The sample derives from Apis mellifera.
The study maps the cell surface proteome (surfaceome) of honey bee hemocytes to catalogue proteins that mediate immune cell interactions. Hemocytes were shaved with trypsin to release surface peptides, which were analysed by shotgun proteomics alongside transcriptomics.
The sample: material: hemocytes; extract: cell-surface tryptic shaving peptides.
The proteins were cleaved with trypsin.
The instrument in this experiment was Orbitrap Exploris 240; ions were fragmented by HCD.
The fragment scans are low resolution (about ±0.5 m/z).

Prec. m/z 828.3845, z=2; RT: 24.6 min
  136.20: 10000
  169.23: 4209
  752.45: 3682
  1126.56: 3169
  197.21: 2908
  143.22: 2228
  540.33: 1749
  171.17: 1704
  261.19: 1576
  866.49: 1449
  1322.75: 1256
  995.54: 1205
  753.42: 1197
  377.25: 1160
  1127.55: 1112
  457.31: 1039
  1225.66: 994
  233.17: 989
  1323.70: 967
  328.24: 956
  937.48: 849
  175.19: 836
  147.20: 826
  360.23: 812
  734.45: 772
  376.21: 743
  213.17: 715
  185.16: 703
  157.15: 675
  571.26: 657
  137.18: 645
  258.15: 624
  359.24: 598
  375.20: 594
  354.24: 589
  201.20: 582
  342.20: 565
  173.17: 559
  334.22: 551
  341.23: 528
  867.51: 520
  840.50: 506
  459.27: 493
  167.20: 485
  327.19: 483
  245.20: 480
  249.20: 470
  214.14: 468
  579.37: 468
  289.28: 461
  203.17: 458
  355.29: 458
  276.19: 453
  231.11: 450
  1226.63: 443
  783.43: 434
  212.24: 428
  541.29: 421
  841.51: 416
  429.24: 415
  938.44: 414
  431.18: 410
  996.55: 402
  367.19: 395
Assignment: AVYPVMENPDYTEK (confidence 0.99)
Modified residues: none
Calculated monoisotopic mass: 1654.7549 Da
Error: -0.3 ppm
Intensity explained: 56%
Bonds covered: 11 of 13
Source protein: Uncharacterized protein LOC409065 isoform X2 (LOC409065, A0A7M7M0T2)
Location: 322-335
Taxon: Apis mellifera
Residues the ladder does not order: A1-V2, P9-D10
Matched peaks:
  136.20: 10000 (Y immonium)
  169.23: 4209 (unassigned)
  752.45: 3682 (y_6)
  1126.56: 3169 (y_9)
  197.21: 2908 (unassigned)
  143.22: 2228 (a_2)
  540.33: 1749 (y_4)
  171.17: 1704 (b_2)
  261.19: 1576 (unassigned)
  866.49: 1449 (y_7)
  1322.75: 1256 (y_11)
  995.54: 1205 (y_8)
  753.42: 1197 (y_6 iso1)
  377.25: 1160 (y_3)
  1127.55: 1112 (y_9 iso1)
  457.31: 1039 (unassigned)
  1225.66: 994 (y_10)
  233.17: 989 (unassigned)
  1323.70: 967 (y_11 iso1)
  328.24: 956 (unassigned)
  937.48: 849 (unassigned)
  175.19: 836 (unassigned)
  147.20: 826 (y_1)
  360.23: 812 (y_3-NH3)
  734.45: 772 (unassigned)
  376.21: 743 (unassigned)
  213.17: 715 (unassigned)
  185.16: 703 (unassigned)
  157.15: 675 (unassigned)
  571.26: 657 (unassigned)
  137.18: 645 (unassigned)
  258.15: 624 (y_2-H2O)
  359.24: 598 (y_3-H2O)
  375.20: 594 (unassigned)
  354.24: 589 (unassigned)
  201.20: 582 (unassigned)
  342.20: 565 (unassigned)
  173.17: 559 (unassigned)
  334.22: 551 (b_3)
  341.23: 528 (unassigned)
  867.51: 520 (y_7 iso1)
  840.50: 506 (unassigned)
  459.27: 493 (unassigned)
  167.20: 485 (unassigned)
  327.19: 483 (unassigned)
  245.20: 480 (unassigned)
  249.20: 470 (unassigned)
  214.14: 468 (unassigned)
  579.37: 468 (unassigned)
  289.28: 461 (unassigned)
  203.17: 458 (unassigned)
  355.29: 458 (unassigned)
  276.19: 453 (y_2)
  231.11: 450 (unassigned)
  1226.63: 443 (y_10 iso1)
  783.43: 434 (unassigned)
  212.24: 428 (unassigned)
  541.29: 421 (y_4 iso1)
  841.51: 416 (unassigned)
  429.24: 415 (unassigned)
  938.44: 414 (unassigned)
  431.18: 410 (b_4)
  996.55: 402 (y_8 iso1)
  367.19: 395 (unassigned)